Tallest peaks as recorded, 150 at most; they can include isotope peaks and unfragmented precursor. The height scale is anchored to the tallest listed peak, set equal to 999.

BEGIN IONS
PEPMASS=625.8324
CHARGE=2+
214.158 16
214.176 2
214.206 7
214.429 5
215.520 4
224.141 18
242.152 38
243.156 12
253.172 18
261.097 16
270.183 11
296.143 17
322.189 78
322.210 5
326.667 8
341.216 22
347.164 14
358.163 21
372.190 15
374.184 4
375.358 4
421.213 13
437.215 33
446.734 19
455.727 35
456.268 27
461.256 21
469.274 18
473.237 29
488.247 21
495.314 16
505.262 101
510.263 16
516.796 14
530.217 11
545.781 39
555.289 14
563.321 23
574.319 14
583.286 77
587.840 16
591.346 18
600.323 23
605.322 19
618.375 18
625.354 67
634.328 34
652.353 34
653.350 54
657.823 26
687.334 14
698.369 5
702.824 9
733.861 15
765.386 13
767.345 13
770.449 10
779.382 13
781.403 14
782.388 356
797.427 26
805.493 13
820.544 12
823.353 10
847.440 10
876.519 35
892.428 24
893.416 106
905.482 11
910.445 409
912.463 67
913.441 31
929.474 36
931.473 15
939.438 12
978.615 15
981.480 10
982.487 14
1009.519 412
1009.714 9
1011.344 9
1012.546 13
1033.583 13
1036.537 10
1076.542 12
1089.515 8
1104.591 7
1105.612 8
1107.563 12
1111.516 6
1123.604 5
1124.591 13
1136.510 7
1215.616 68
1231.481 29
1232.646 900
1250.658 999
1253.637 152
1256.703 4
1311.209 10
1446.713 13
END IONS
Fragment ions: a2 at 214.158, b2-H2O at 224.141, b2 at 242.152, b2 iso1 at 243.156, y2 at 322.189, b3 at 341.216, y3 at 437.215, y6^2 at 455.727, b4 at 469.274, y7^2 at 505.262, b5-NH3 at 583.286, b5 at 600.323, y4-NH3 at 634.328, y5 at 782.388, b6-NH3 at 797.427, y6-H2O at 892.428, y6-NH3 at 893.416, y6 at 910.445, b7-NH3 at 912.463, b7 at 929.474, y7 at 1009.519, b8 at 1076.542, y8-H2O at 1104.591, precursor at 1250.658
First choice: QLVQMK[+86.0368]DFR
Confidence in the match: 90%
Could also be: none
Modifications: hydroxyisobutyrylation on K6; Formula: C55H91N15O16S; Monoisotopic mass: 1249.6489 Da; Intensity explained: 57%; Protein match: Golgi apparatus protein 1 (Glg1, Q61543); Location: 738-746; Cleavage: one end was not made by the enzyme; Order not fixed by the main ion series: Q1-L2

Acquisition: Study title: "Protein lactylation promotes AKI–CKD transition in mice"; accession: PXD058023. Species of origin: Mus musculus. Kidney tissue ground in liquid nitrogen and lysed in 8 M urea with deacetylase inhibitors (NAM, TSA). Proteins reduced with DTT, alkylated with iodoacetamide and digested with trypsin. Lactyl-lysine peptides enriched, analysed by LC-MS/MS on a timsTOF Pro. Experimental condition: material: kidney. Protease for the digest: trypsin. Measurements were performed with timsTOF Pro as the instrument. Fragment peaks have been charge-reduced to 1+ wherever their charge could be determined.